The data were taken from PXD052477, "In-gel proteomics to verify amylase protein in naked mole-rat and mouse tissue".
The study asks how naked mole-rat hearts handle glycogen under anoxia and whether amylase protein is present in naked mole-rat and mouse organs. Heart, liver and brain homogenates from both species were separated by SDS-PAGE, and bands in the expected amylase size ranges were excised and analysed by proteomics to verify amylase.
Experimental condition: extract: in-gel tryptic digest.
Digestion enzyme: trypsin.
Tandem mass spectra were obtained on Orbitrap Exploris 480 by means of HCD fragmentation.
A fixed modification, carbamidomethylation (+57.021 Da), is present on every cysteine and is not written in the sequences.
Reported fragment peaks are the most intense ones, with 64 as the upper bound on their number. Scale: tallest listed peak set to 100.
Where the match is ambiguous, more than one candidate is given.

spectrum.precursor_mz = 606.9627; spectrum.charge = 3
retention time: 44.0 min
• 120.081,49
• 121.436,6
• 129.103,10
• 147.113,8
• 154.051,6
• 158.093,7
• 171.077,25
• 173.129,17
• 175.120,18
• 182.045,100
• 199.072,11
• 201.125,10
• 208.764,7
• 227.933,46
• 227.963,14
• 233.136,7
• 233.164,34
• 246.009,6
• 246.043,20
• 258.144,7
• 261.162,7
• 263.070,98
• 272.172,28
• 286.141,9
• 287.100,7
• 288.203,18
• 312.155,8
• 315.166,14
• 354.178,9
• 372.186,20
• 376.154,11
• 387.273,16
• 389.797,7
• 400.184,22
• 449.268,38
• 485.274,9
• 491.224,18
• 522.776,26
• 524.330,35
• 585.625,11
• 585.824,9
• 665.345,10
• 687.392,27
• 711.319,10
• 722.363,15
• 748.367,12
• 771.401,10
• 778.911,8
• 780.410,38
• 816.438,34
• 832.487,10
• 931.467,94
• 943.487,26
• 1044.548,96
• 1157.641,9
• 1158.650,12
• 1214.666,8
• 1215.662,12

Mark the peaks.
175.120 → y1 +R
288.203 → y2 +I
387.273 → y3 +V
524.330 → y4 +H
687.392 → y5 +Y
816.438 → y6 +E
931.467 → y7 +D
1044.548 → y8 +L
522.776 → y8^2
1157.641 → y9 +I
1214.666 → y10 +G
665.345 → y11^2 +N(+0.98)
722.363 → y13^2 +GG
778.911 → y14^2 +L
263.070 → b2 +DM(+15.99)
376.154 → b3 +L
158.093 → y1-NH3
199.072 → b2-CH4SO
312.155 → b3-CH4SO
585.625 → p-CH4SO^3
286.141 → internal-N(+0.98)GI
287.100 → internal-GGN(+0.98)G
1158.650 → y9 13C
1215.662 → y10 13C

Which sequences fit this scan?
DM(+15.99)LGGN(+0.98)GILDEYHVIR (confidence 0.95)

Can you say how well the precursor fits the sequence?
The mass error is +2.5 ppm, as the calculated m/z is 606.9612.